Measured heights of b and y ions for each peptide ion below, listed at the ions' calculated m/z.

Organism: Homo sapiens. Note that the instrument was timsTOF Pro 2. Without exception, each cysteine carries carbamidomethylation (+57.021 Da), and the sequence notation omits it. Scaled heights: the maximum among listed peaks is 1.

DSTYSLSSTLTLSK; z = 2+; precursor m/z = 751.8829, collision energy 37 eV
  347.229; 1.000 (y3)
  1036.589; 0.617 (y10)
  304.114; 0.570 (b3)
  949.556; 0.500 (y9)
  749.440; 0.445 (y7)
  836.472; 0.438 (y8)
  561.361; 0.414 (y5)
  667.293; 0.367 (b6)
  1199.652; 0.266 (y11)

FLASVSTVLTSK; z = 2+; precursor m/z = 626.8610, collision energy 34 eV
  735.425; 1.000 (y7)
  992.562; 0.748 (y10)
  921.525; 0.691 (y9)
  419.229; 0.593 (b4)
  605.329; 0.545 (b6)
  332.197; 0.528 (b3)
  547.345; 0.512 (y5)
  261.160; 0.439 (b2)
  805.445; 0.398 (b8)
  1105.646; 0.398 (y11)
  834.493; 0.382 (y8)
  448.277; 0.358 (y4)
  518.297; 0.325 (b5)
  648.393; 0.293 (y6)
  234.145; 0.211 (y2)

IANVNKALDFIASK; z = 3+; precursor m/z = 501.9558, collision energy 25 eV
  553.814; 1.000 (y10^2)
  695.888; 0.931 (y13^2)
  565.334; 0.922 (y5)
  543.801; 0.819 (b10^2)
  305.182; 0.698 (y3)
  603.348; 0.638 (y11^2)
  660.370; 0.638 (y12^2)
  793.445; 0.552 (y7)
  418.266; 0.500 (y4)
  640.378; 0.483 (b6)
  711.415; 0.422 (b7)
  680.361; 0.328 (y6)
  864.483; 0.216 (y8)
  299.171; 0.198 (b3)
  1205.689; 0.103 (y11)

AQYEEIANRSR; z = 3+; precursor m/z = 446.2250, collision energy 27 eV
  569.286; 1.000 (y9^2)
  358.712; 0.213 (y6^2)
  487.754; 0.213 (y8^2)
  423.233; 0.208 (y7^2)
  532.295; 0.171 (y4)
  716.416; 0.166 (y6)
  1137.565; 0.163 (y9)
  633.315; 0.137 (y10^2)
  363.166; 0.132 (b3)
  603.332; 0.118 (y5)
  974.501; 0.100 (y8)
  805.373; 0.097 (b7)
  845.459; 0.026 (y7)

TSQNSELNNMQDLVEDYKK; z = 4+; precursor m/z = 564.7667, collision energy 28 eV
  682.341; 1.000 (y5)
  634.813; 0.982 (y10^2)
  438.271; 0.974 (y3)
  869.919; 0.903 (y14^2)
  781.409; 0.851 (y6)
  518.221; 0.833 (b5)
  569.293; 0.763 (y9^2)
  431.188; 0.649 (b4)
  553.298; 0.640 (y4)
  505.264; 0.631 (y8^2)
  748.856; 0.631 (y12^2)
  691.835; 0.605 (y11^2)
  1137.579; 0.526 (y9)
  988.433; 0.456 (b9)
  1362.559; 0.447 (b12)
  874.390; 0.430 (b8)
  760.347; 0.351 (b7)
  1009.520; 0.342 (y8)
  805.398; 0.281 (y13^2)
  647.263; 0.237 (b6)
  894.493; 0.219 (y7)
  317.146; 0.088 (b3)

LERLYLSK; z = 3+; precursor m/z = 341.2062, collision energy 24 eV
  399.235; 1.000 (b3)
  675.382; 0.809 (b5)
  347.229; 0.405 (y3)
  390.242; 0.373 (y6^2)
  234.145; 0.368 (y2)
  512.319; 0.286 (b4)
  623.376; 0.282 (y5)
  454.764; 0.259 (y7^2)
  510.292; 0.223 (y4)
  788.466; 0.191 (b6)

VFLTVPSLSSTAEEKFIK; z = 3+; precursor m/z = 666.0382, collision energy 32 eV
  875.485; 1.000 (y16^2)
  718.885; 0.963 (y13^2)
  768.419; 0.780 (y14^2)
  818.943; 0.744 (y15^2)
  461.276; 0.585 (b4)
  1436.763; 0.537 (y13)
  626.843; 0.500 (y11^2)
  247.144; 0.439 (b2)
  1052.562; 0.354 (y9)
  949.019; 0.317 (y17^2)
  1339.710; 0.134 (y12)

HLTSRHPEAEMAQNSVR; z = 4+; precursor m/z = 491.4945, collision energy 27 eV
  579.786; 1.000 (b10^2)
  680.825; 0.746 (b12^2)
  366.699; 0.700 (b6^2)
  361.219; 0.662 (y3)
  732.390; 0.608 (b6)
  744.854; 0.546 (b13^2)
  645.306; 0.531 (b11^2)
  475.262; 0.516 (y4)
  603.321; 0.485 (y5)
  515.265; 0.392 (b9^2)
  674.358; 0.392 (y6)
  805.398; 0.369 (y7)
  1158.565; 0.223 (b10)
  595.331; 0.208 (b5)
  479.746; 0.108 (b8^2)

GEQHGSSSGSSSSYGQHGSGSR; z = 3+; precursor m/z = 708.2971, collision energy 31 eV
  393.186; 1.000 (y8^2)
  452.189; 0.924 (b4)
  474.718; 0.905 (y9^2)
  518.234; 0.895 (y10^2)
  1175.456; 0.867 (b13)
  904.881; 0.829 (y19^2)
  807.841; 0.800 (y17^2)
  948.428; 0.733 (y9)
  762.303; 0.657 (b16^2)
  600.285; 0.619 (y6)
  1088.424; 0.619 (b12)
  1001.392; 0.600 (b11)
  836.351; 0.590 (y18^2)
  677.293; 0.514 (y14^2)
  596.242; 0.448 (b6)
  463.226; 0.428 (y5)
  683.274; 0.428 (b7)
  785.365; 0.381 (y8)
  830.833; 0.362 (b17^2)
  1035.460; 0.257 (y10)
  319.172; 0.209 (y3)